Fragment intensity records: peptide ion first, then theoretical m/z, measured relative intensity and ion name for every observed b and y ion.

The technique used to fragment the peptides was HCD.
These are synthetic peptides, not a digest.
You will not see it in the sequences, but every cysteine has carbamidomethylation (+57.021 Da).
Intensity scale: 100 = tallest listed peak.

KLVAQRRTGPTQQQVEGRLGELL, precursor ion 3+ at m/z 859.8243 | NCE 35
132.102	26	y1
242.186	29	b2
245.186	39	y2
341.255	26	b3
426.780	18	b7 2+
477.304	8	b8 2+
505.815	15	b9 2+
540.350	8	b5
604.865	15	b11 2+
668.894	28	b12 2+
700.435	10	y6
732.923	33	b13 2+
757.457	100	y7
784.426	47	y14 2+
796.953	22	b14 2+
846.487	49	b15 2+
886.499	58	y8
911.008	74	b16 2+
939.519	17	b17 2+
941.511	20	y17 2+
985.568	64	y9
1113.626	35	y10
1168.643	10	y21 2+
1241.685	17	y11

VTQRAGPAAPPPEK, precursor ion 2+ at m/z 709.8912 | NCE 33
147.113	7	y1
373.208	9	y3
391.219	4	b8 2+
426.738	10	b9 2+
470.261	43	y4
475.264	11	b10 2+
523.791	6	b11 2+
567.314	78	y5
613.342	3	b6
710.394	95	b7
781.432	9	b8
852.469	100	b9
949.521	13	b10
1272.670	5	b13

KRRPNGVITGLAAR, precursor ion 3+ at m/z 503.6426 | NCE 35
175.119	100	y1
221.156	8	b3 2+
246.156	9	y2
317.193	13	y3
326.704	6	b5 2+
355.214	7	b6 2+
404.749	7	b7 2+
430.277	13	y4
441.304	4	b3
461.291	14	b8 2+
487.299	45	y5
540.325	23	b10 2+
588.346	82	y6
596.867	37	b11 2+
612.862	15	y12 2+
632.386	48	b12 2+
667.904	24	b13 2+
701.430	37	y7
800.499	4	y8
857.520	5	y9
1068.616	5	y11

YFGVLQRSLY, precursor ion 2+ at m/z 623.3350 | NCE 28
182.081	9	y1
295.165	4	y2
311.139	34	b2
368.160	33	b3
382.197	1	y3
390.224	2	y6 2+
432.740	1	b7 2+
439.758	1	y7 2+
467.229	11	b4
468.269	1	y8 2+
476.256	5	b8 2+
532.798	3	b9 2+
538.298	11	y4
541.803	9	y9 2+
580.313	2	b5
666.357	25	y5
708.372	1	b6
779.441	63	y6
864.473	3	b7
878.509	10	y7
935.531	100	y8
951.505	6	b8
1064.589	7	b9
1082.599	11	y9

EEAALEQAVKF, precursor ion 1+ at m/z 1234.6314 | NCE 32
259.092	24	b2
294.181	47	y2
330.130	54	b3
401.167	71	b4
514.251	78	b5
592.345	37	y5
643.293	38	b6
721.388	50	y6
771.352	54	b7
834.472	21	y7
842.389	100	b8
905.509	16	y8
941.457	16	b9
976.546	31	y9

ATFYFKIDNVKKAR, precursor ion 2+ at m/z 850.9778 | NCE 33
173.092	13	b2
175.119	34	y1
246.156	18	y2
320.160	31	b3
374.251	19	y3
472.288	6	y8 2+
483.224	17	b4
502.346	13	y4
536.335	23	y9 2+
601.414	5	y5
609.870	28	y10 2+
630.292	4	b5
691.401	26	y11 2+
715.457	51	y6
764.935	22	y12 2+
815.459	7	y13 2+
830.484	58	y7
871.471	9	b7
943.568	100	y8
986.498	6	b8
1071.663	74	y9
1218.732	65	y10
1381.795	22	y11
1528.863	4	y12

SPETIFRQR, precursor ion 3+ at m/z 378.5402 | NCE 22
175.119	1	y1
185.092	9	b2
230.143	1	y3 2+
303.178	1	y2
303.677	3	y4 2+
314.135	2	b3
360.219	4	y5 2+
410.743	30	y6 2+
415.182	1	b4
459.279	1	y3
475.264	100	y7 2+
480.251	2	b8 2+
523.791	59	y8 2+
606.347	1	y4